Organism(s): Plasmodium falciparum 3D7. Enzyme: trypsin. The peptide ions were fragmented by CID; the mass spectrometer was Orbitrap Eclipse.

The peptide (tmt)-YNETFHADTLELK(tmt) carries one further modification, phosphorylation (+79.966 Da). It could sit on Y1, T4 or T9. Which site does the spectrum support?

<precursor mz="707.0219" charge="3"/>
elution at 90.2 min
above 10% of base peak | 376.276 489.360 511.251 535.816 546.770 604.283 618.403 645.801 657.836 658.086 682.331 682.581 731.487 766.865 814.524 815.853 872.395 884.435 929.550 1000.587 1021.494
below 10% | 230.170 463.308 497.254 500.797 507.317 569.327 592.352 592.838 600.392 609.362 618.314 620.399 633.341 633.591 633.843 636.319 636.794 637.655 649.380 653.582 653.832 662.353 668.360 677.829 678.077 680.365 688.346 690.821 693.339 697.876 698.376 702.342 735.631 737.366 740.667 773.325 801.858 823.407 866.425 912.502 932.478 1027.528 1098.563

The ions b6^2 at 511.251, b8^2 at 604.283 and b5 at 884.435 fit T9 and not T4. Take b6^2 at 511.251, b8^2 at 604.283 and b5 at 884.435: this evidence fits T9 and not Y1. With the modification at T9, the peptide reads (tmt)-YNETFHADT(ph)LELK(tmt).

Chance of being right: 0.99
Annotated peaks: cleaved tag 230.170; y1 376.276; y2 489.360; y7-H3PO4^2 500.797; b6^2 511.251; b7^2 546.770; y8-H3PO4^2 569.327; y3-H2O 600.392; b8^2 604.283; y8^2 618.314; y3 618.403; b3 636.319; b9-H3PO4^2 645.801; b10-H3PO4^2 702.342; y4 731.487; b4 737.366; b11-H3PO4^2 766.865; y5-H3PO4 814.524; b11^2 815.853; b12-H3PO4^2 823.407; b5-H2O 866.425; b12^2 872.395; b5 884.435; y5 912.502; y6-H3PO4 929.550; y7-H3PO4 1000.587; b6 1021.494; y6 1027.528; y7 1098.563